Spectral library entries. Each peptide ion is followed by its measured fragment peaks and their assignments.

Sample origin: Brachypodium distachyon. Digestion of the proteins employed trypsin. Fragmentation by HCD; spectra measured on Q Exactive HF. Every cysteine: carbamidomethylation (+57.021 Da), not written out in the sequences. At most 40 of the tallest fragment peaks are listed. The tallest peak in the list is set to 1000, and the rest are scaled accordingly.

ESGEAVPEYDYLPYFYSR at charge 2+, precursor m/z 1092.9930
(129.102, 84)
(171.113, 76) int. AV
(175.119, 73) y1
(179.184, 52)
(187.071, 179) int. GE
(199.107, 56) int. PE-CO
(201.087, 142) int. EA
(227.103, 88) int. PE
(258.108, 321) int. GEA
(262.151, 51) y2
(274.103, 111) b3
(300.154, 67) int. EAV
(302.658, 87)
(327.130, 75)
(345.140, 171) int. SGEA
(370.134, 66)
(385.135, 197) b4-H2O
(403.149, 63) b4
(426.197, 60)
(429.164, 46)
(438.158, 85)
(444.209, 111)
(453.199, 49)
(456.170, 233) b5-H2O
(457.185, 96)
(474.183, 190) b5
(505.194, 104) int. PEYD
(527.245, 47)
(528.231, 101)
(545.258, 124) a6
(555.243, 93) b6-H2O
(573.252, 109) b6
(781.338, 57) b8-H2O
(832.398, 330) y6
(945.480, 70) y7
(1108.550, 157) y8
(1223.576, 84) y9
(1386.639, 85) y10
(1612.734, 1000) y12
(1684.820, 68)
Probability correct: 0.99

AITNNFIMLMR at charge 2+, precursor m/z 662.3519
(110.072, 43)
(118.068, 46)
(120.081, 195) Imm-F
(129.066, 38)
(129.102, 162)
(147.113, 61)
(157.134, 1000) a2
(171.076, 43)
(175.119, 297) y1
(185.128, 406) b2
(198.087, 52) int. TN-H2O
(199.071, 51)
(215.139, 53) int. IT
(216.098, 226) int. TN
(229.093, 47) int. NN
(234.123, 40) int. NF-CO
(262.119, 37) int. NF
(265.117, 40)
(286.178, 45) b3
(288.202, 47)
(289.132, 43) y2-NH3
(302.660, 201)
(306.159, 172) y2
(313.114, 53)
(330.141, 85) int. TNN
(401.284, 47)
(415.159, 40)
(419.242, 160) y3
(477.210, 50) int. TNNF
(497.236, 41) b5-NH3
(528.244, 48)
(545.272, 43)
(550.284, 483) y4
(810.439, 280) y6
(924.481, 247) y7
(1038.523, 237) y8
(1122.542, 91) y9-NH3
(1123.531, 44)
(1139.573, 421) y9
(1141.559, 73)
Probability correct: 0.99

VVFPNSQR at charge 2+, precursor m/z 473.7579
(110.072, 102)
(120.081, 466) Imm-F
(129.102, 515)
(130.087, 90)
(136.076, 102)
(143.118, 139)
(147.113, 206)
(157.134, 279)
(158.092, 152) y1-NH3
(171.113, 107)
(171.149, 499) a2
(173.129, 91)
(175.119, 1000) y1
(185.128, 178)
(185.165, 826)
(199.144, 404) b2
(213.160, 191)
(215.139, 142)
(216.220, 99)
(246.181, 326)
(260.198, 90)
(269.125, 104)
(286.151, 248) y2-NH3
(299.172, 166)
(301.156, 222) y5 2+
(327.197, 320)
(334.187, 115)
(335.193, 161)
(343.209, 83)
(438.245, 103)
(456.257, 222)
(458.244, 317)
(504.251, 96) y4
(601.305, 610) y5
(617.794, 147)
(618.318, 326)
(653.813, 81)
(733.347, 903)
(748.374, 376) y6
(832.418, 198)
Probability correct: 0.98

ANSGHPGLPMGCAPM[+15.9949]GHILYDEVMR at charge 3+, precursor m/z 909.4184
(110.072, 378) Imm-H
(136.088, 65)
(164.082, 94)
(175.119, 202) y1
(276.132, 66)
(302.669, 113)
(405.228, 97) y3
(422.178, 146)
(439.205, 662) a5
(450.175, 82) b5-NH3
(467.200, 1000) b5
(517.188, 73) int. PMGCA
(534.270, 251) y4
(649.299, 127) y5
(706.366, 137) a8
(706.848, 117) y12-CH4SO 2+
(707.354, 123) y12-CH4SO 2+ M+1
(734.359, 362) b8
(738.849, 193) y12 2+
(784.347, 104)
(812.357, 269) y6
(830.856, 75)
(844.848, 66) b17 2+
(888.083, 78) p-CH4SO 3+
(888.417, 222) p-CH4SO 3+ M+1
(925.444, 474) y7
(964.950, 139) y17-CH4SO 2+
(965.438, 147)
(996.946, 177) y17 2+
(1038.529, 264) y8
(1040.524, 69)
(1098.525, 154) y20-CH4SO 2+
(1099.018, 242) y20-CH4SO 2+ M+1
(1130.525, 192) y20 2+
(1175.578, 65) y9
(1232.602, 117) y10
(1250.533, 195) b13
(1412.699, 210) y12-CH4SO
(1476.714, 141) y12
(1477.694, 121)
Probability correct: 0.99